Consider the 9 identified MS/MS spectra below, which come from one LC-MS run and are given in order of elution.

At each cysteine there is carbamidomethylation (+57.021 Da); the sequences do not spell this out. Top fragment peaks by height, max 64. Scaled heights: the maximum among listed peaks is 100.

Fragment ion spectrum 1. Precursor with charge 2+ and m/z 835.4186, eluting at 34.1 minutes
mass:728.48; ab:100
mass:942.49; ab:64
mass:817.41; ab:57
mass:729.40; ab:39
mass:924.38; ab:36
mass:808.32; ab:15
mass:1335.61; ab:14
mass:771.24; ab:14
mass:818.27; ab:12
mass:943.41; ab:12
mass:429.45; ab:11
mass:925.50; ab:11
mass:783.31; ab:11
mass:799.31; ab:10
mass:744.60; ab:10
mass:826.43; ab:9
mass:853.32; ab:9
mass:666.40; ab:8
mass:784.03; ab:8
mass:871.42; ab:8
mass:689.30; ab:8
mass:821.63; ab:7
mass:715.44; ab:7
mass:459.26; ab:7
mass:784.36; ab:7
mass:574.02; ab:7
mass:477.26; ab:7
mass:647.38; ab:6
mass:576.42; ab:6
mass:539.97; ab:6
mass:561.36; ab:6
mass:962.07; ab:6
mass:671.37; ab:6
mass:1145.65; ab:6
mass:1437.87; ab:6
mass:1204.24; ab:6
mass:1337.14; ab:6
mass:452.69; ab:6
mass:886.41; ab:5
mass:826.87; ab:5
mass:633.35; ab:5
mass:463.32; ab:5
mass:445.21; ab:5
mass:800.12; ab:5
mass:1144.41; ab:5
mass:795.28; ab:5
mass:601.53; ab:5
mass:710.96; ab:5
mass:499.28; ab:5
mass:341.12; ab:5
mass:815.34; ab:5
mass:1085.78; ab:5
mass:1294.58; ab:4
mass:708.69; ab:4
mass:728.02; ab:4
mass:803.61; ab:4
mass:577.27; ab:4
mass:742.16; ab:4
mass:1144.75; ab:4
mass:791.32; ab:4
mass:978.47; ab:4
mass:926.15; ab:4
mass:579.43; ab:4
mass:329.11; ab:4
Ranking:
#1 VAAAAAAEESAPPAQTSK, 0.90
PTMs: none
Calculated monoisotopic mass: 1668.8319 Da
Matched intensity: 49%
Cleavages seen: 6 of 17
Organism: Prymnesium parvum
Peak annotations:
728.48 → y7+
942.49 → b11+
729.40 → y7+ isotope
924.38 → b11-H2O+
1335.61 → b15+
943.41 → b11+ isotope
925.50 → b11-H2O+ isotope
799.31 → y8+
826.43 → precursor-H2O++
853.32 → b10-H2O+
871.42 → b10+
886.41 → y9+
463.32 → y4+
445.21 → y4-H2O+
800.12 → y8+ isotope
1144.41 → y11+

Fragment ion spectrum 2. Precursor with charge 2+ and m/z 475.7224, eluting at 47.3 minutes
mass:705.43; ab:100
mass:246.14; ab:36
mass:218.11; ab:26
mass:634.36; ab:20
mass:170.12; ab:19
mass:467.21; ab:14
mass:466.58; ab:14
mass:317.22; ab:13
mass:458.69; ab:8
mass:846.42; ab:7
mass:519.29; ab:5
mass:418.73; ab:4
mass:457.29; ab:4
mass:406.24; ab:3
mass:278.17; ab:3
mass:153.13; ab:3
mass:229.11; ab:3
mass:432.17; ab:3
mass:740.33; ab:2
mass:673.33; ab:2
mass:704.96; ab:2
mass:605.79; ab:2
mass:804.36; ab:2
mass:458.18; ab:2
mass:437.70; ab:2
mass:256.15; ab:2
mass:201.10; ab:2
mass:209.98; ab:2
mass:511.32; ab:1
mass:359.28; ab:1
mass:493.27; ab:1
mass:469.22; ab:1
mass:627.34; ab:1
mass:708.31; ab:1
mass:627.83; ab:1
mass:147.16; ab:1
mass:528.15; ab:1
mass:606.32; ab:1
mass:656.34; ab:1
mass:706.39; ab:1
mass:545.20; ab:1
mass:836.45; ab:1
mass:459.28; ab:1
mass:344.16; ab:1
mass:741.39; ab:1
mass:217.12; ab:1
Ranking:
#1 NMADLQMK, 0.99
PTMs: none
Calculated monoisotopic mass: 949.4361 Da
Matched intensity: 72%
Cleavages seen: 6 of 7
Organism: Prymnesium parvum
Peak annotations:
705.43 → y6+
246.14 → b2+
218.11 → a2+
634.36 → y5+
466.58 → precursor-H2O++
317.22 → b3+
519.29 → y4+
418.73 → y7++
406.24 → y3+
278.17 → y2+
229.11 → b2-NH3+
432.17 → b4+
673.33 → b6+
706.39 → y6+ isotope

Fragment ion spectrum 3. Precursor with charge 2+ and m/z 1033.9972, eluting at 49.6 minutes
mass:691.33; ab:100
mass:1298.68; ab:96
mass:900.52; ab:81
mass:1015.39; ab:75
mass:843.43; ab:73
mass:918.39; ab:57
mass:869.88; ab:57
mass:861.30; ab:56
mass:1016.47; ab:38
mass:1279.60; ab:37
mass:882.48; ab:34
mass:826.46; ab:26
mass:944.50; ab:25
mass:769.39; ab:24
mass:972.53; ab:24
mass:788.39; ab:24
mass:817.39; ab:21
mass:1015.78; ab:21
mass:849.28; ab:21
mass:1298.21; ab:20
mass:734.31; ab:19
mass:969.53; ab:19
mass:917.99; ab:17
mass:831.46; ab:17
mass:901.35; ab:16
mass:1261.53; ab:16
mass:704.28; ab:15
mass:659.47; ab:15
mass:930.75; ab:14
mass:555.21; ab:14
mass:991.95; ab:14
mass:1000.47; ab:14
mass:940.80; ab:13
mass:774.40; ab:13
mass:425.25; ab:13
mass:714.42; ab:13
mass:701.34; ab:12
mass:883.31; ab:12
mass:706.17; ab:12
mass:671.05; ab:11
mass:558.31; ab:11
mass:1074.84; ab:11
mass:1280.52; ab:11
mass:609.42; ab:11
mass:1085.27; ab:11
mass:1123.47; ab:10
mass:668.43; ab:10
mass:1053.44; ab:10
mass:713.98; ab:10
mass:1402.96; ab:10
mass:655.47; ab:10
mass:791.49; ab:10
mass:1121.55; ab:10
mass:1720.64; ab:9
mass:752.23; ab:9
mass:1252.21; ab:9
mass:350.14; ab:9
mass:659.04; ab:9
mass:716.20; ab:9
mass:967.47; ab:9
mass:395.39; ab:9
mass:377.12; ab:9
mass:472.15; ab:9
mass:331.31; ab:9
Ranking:
#1 GEAASPQQPGTAALSPEEQAK, 0.90
PTMs: none
Calculated monoisotopic mass: 2065.9916 Da
Matched intensity: 24%
Cleavages seen: 7 of 20
Organism: Prymnesium parvum
Peak annotations:
1298.68 → y13+
869.88 → y17++
1279.60 → b14+
826.46 → y16++
769.39 → b8+
972.53 → y9+
788.39 → y7+
1261.53 → b14-H2O+
701.34 → y6+
1280.52 → b14+ isotope
713.98 → y14++
752.23 → b8-NH3+

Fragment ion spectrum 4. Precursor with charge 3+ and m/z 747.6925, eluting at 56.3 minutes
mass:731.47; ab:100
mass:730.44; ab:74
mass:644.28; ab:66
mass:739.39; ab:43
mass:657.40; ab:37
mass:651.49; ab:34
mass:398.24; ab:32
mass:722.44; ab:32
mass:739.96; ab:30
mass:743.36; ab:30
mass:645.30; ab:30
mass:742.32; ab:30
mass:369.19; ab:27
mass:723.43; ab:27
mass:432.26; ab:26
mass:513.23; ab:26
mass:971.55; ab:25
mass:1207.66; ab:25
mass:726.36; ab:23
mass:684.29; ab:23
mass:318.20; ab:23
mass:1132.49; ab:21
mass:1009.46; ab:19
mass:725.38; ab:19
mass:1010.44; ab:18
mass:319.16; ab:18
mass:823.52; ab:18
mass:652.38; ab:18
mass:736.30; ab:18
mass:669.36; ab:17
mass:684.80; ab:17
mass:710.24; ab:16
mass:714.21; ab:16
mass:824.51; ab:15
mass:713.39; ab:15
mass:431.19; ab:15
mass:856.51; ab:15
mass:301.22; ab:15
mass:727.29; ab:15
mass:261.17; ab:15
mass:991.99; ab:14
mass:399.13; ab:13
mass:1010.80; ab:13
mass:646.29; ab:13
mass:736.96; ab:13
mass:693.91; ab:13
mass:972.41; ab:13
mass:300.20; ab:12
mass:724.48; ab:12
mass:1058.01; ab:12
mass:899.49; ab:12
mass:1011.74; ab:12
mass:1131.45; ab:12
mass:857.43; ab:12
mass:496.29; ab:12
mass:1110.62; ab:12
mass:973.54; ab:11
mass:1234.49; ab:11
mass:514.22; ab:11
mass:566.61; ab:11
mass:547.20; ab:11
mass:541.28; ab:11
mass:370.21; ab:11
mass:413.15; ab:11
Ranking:
#1 RIVGPQATGETCDIVMDHGGK, 0.99
PTMs: only the fixed ones
Calculated monoisotopic mass: 2240.0678 Da
Matched intensity: 38%
Cleavages seen: 13 of 20
Organism: Prymnesium parvum
Peak annotations:
644.28 → y6+
651.49 → b6+
398.24 → y4+
722.44 → b7+
743.36 → y7+
645.30 → y6+ isotope
369.19 → b3+
513.23 → y5+
971.55 → y9+
726.36 → y7-NH3+
684.29 → b13-H2O++
1009.46 → b10+
725.38 → y7-H2O+
823.52 → b8+
652.38 → b6+ isotope
856.51 → y8+
261.17 → y3+
972.41 → y9+ isotope
1131.45 → y10+
496.29 → b10-H2O++ or y5-NH3+
1110.62 → b11+
514.22 → y5+ isotope
566.61 → y10++

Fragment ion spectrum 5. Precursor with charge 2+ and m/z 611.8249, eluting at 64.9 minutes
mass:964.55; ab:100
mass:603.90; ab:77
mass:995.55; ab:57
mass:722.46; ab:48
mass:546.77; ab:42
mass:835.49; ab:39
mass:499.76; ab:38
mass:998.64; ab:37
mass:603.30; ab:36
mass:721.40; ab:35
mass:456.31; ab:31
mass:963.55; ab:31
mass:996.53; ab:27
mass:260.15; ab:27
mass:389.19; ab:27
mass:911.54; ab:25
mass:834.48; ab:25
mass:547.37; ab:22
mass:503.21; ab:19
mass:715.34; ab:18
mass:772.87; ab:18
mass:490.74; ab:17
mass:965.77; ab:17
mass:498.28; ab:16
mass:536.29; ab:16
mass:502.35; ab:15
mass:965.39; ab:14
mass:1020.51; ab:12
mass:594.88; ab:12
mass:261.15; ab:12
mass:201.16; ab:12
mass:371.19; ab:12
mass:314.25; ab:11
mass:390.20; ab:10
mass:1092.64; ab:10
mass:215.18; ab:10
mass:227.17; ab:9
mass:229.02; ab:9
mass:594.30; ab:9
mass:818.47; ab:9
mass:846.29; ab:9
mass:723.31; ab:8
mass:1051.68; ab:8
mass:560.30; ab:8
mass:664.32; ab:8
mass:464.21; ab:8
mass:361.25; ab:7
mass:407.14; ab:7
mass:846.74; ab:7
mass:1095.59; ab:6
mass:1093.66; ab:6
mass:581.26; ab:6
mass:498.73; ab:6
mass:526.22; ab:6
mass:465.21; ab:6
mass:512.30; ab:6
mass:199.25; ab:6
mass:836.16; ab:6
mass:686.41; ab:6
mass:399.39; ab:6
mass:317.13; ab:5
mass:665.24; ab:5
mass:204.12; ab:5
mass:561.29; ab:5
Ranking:
#1 MKEIGEAFLGK, 0.99
PTMs: none
Calculated monoisotopic mass: 1221.6427 Da
Matched intensity: 24%
Cleavages seen: 8 of 10
Peak annotations:
546.77 → y10++
603.30 → precursor-H2O++
721.40 → y7+
963.55 → y9+
260.15 → b2+
389.19 → b3+
834.48 → y8+
502.35 → b4+
371.19 → b3-H2O+
664.32 → y6+
464.21 → y4+
317.13 → y3+
204.12 → y2+

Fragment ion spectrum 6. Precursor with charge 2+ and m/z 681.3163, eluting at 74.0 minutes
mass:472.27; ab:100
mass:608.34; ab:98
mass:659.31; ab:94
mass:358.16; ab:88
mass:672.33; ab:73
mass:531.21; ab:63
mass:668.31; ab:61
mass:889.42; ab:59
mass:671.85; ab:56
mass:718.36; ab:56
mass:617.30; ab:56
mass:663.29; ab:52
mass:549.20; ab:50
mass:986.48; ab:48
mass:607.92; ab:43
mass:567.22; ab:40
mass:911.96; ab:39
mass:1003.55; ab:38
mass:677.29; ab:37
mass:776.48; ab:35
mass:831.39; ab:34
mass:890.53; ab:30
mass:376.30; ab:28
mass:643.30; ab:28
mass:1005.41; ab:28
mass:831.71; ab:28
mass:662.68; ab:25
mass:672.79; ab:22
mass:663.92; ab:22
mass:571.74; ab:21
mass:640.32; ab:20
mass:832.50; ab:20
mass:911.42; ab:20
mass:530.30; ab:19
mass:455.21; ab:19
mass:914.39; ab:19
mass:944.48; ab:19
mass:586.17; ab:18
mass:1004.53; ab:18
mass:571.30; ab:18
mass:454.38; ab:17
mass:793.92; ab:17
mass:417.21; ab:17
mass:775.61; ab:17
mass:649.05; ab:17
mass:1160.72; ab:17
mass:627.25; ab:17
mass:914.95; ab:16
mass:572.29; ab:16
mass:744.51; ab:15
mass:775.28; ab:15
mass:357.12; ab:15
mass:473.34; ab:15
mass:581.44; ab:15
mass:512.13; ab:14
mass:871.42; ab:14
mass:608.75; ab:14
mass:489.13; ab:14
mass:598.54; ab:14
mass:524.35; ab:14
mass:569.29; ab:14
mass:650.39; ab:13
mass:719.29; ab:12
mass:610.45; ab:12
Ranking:
#1 DLQDNVPGFGGDK, 0.99
PTMs: none
Calculated monoisotopic mass: 1360.6259 Da
Matched intensity: 23%
Cleavages seen: 5 of 12
Organism: Prymnesium parvum
Peak annotations:
472.27 → b4+
672.33 → precursor-H2O++
986.48 → b9+
677.29 → y7+
776.48 → y8+
890.53 → y9+
376.30 → y4+
1005.41 → y10+
455.21 → b4-NH3+
586.17 → b5+
357.12 → b3+
473.34 → b4+ isotope
569.29 → b5-NH3+

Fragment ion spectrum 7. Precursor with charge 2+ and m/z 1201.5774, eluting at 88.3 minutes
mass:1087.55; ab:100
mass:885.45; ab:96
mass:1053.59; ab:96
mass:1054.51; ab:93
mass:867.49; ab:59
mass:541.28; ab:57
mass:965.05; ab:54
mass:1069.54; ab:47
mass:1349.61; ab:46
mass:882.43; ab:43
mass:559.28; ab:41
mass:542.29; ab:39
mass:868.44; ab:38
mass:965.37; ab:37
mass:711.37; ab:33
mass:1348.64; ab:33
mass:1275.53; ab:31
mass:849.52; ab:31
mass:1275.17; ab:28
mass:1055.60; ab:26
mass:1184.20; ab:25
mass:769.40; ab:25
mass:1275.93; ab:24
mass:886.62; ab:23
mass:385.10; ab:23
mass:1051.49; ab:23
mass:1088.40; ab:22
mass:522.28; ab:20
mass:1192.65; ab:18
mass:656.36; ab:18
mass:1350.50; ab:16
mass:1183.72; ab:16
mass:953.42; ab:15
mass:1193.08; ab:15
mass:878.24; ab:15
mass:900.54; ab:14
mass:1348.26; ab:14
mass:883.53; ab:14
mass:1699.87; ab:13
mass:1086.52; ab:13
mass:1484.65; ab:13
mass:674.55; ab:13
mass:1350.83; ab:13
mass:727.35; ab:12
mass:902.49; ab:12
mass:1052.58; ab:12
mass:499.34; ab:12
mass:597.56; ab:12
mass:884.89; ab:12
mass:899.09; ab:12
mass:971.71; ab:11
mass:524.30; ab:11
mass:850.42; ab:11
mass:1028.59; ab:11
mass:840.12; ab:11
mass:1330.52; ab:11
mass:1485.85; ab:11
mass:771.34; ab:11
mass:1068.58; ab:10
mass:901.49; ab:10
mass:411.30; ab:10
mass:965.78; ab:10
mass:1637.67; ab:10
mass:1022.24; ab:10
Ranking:
#1 MVQDVLTLATQDSDNPDLRDR, 0.99
PTMs: none
Calculated monoisotopic mass: 2401.1544 Da
Matched intensity: 35%
Cleavages seen: 10 of 20
Organism: Prymnesium parvum
Peak annotations:
1087.55 → y9+
885.45 → y7+
965.05 → y17++
882.43 → b8-H2O+
559.28 → y4+
769.40 → b7-H2O+
886.62 → y7+ isotope
1088.40 → y9+ isotope
1192.65 → precursor-H2O++
656.36 → y5-H2O+
1183.72 → b11-NH3+
953.42 → b9-H2O+
900.54 → b8+
1699.87 → y15-NH3+
1086.52 → y19++
1484.65 → y13-H2O+
674.55 → y5+
971.71 → b9+
1330.52 → y11+
771.34 → y6+
901.49 → b8+ isotope

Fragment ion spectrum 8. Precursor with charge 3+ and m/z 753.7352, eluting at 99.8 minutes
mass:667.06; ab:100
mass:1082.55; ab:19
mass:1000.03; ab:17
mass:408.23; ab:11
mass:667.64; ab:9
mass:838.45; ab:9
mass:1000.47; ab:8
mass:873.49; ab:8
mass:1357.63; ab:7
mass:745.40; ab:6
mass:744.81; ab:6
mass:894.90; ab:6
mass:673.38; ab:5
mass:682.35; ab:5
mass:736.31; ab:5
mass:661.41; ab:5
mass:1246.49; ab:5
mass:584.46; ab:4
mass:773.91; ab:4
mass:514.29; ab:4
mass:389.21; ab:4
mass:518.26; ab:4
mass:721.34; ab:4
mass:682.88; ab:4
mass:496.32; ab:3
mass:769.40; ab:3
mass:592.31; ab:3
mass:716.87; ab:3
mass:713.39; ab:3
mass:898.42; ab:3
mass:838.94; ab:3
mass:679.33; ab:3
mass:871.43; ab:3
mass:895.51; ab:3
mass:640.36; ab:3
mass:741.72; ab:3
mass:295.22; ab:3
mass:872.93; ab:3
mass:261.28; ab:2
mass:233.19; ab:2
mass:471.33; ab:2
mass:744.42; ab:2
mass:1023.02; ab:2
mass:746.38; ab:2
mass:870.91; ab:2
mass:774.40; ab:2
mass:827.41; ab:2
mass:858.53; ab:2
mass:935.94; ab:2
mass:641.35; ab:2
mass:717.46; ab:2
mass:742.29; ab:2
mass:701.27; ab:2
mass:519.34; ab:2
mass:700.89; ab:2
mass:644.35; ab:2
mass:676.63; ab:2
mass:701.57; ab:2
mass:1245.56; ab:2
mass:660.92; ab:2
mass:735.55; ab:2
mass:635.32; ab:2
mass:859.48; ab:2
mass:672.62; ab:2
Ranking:
#1 FLPIIENSPVYPVVSDAKDR, 0.90
PTMs: none
Calculated monoisotopic mass: 2258.1947 Da
Matched intensity: 50%
Cleavages seen: 5 of 19
Peak annotations:
667.06 → y18+++
1082.55 → a10+
1000.03 → y18++
838.45 → y15++
894.90 → y16++
584.46 → b5+
773.91 → y14++
716.87 → y13++
713.39 → b6+
871.43 → y8-H2O+
261.28 → b2+
233.19 → a2+
827.41 → b7+

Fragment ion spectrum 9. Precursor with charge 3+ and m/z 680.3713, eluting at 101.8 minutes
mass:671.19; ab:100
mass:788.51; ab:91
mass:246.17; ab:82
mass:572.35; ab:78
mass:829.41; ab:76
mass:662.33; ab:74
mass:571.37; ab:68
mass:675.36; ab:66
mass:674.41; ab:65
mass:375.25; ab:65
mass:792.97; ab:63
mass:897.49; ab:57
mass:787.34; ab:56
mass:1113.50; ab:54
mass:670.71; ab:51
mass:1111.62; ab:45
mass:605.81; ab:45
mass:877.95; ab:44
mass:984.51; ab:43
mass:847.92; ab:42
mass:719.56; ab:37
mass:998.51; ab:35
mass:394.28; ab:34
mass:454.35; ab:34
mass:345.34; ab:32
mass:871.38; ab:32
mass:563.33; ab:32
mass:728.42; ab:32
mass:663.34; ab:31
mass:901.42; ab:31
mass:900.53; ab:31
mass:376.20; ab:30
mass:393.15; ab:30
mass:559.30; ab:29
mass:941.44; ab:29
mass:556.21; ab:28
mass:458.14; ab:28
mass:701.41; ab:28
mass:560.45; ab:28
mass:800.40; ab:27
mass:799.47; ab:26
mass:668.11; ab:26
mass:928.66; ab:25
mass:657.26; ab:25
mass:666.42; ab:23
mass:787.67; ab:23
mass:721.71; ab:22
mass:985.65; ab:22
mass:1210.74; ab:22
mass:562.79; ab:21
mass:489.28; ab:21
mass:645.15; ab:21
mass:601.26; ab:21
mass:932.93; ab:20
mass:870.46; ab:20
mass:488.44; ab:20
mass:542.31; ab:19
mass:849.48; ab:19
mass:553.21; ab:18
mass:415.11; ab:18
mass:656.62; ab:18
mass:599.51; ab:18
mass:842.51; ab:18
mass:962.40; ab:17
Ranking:
#1 IAGGATLEEVGLVQENIVAR, 0.99
PTMs: none
Calculated monoisotopic mass: 2038.1059 Da
Matched intensity: 33%
Cleavages seen: 12 of 19
Organism: Prymnesium parvum
Peak annotations:
246.17 → y2+
572.35 → y5+
829.41 → y7+
674.41 → precursor-H2O+++
897.49 → b18++
1111.62 → b12+
605.81 → b13++
847.92 → b17++
998.51 → b11+
345.34 → y3+
871.38 → y16++
728.42 → y13++
941.44 → b10+
556.21 → b12++
701.41 → y6+
1210.74 → b13+
932.93 → b19++
599.51 → y11++
842.51 → b9+

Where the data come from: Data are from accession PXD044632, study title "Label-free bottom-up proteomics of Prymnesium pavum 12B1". Origin (species): Prymnesium parvum. Conditions of this sample: strain: 12B1; material: lyophilized cell pellet; extract: tryptic peptides (urea/SDS lysate). The digestion used trypsin. Instrument: Orbitrap Fusion, CID. Fragment m/z values are accurate only to about 0.5.